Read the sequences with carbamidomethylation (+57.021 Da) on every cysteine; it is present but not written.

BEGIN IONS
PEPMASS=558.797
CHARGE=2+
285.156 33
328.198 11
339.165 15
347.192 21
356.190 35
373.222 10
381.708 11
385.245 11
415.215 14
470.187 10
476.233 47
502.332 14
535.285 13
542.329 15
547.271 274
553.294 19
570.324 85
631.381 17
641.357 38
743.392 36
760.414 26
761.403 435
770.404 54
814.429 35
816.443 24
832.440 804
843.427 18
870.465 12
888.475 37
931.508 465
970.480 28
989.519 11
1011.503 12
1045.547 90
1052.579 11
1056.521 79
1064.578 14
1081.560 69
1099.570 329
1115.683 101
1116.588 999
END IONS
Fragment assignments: 285.156 b3+ | 328.198 a4+ | 339.165 b4-NH3+ | 347.192 y3+ | 356.190 b4+ | 385.245 int VAK(+86.04) | 415.215 int K(+86.04)AE | 476.233 y4+ | 542.329 a5+ | 547.271 y5+ | 553.294 b5-NH3+ | 570.324 b5+ | 641.357 b6+ | 743.392 y6-H2O+ | 761.403 y6+ | 770.404 b7+ | 814.429 y7-H2O+ | 832.440 y7+ | 931.508 y8+ | 970.480 b9+ | 1045.547 y9+ | 1116.588 prec+
Peptide matches:
1. ANVAK(+86.04)AEAEK (high, 90%)
Modified residues: hydroxyisobutyrylation on K5; Monoisotopic mass: 1115.5823 Da; Bond coverage: 8 of 9; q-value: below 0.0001; Protein match: Large ribosomal subunit protein bL12m (Mrpl12, Q9DB15); Protein positions: 177-186; Taxon: Mus musculus; Precursor neutral mass: 1115.579 Da; Order taken from the database: A8-E9

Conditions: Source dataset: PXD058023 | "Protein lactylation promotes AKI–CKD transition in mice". Source organism: Mus musculus. Experimental condition: material: kidney. The proteins were cleaved with trypsin. Instrument of acquisition: timsTOF Pro. The peak lists were processed by MaxQuant, which moves fragments of known charge to their 1+ m/z.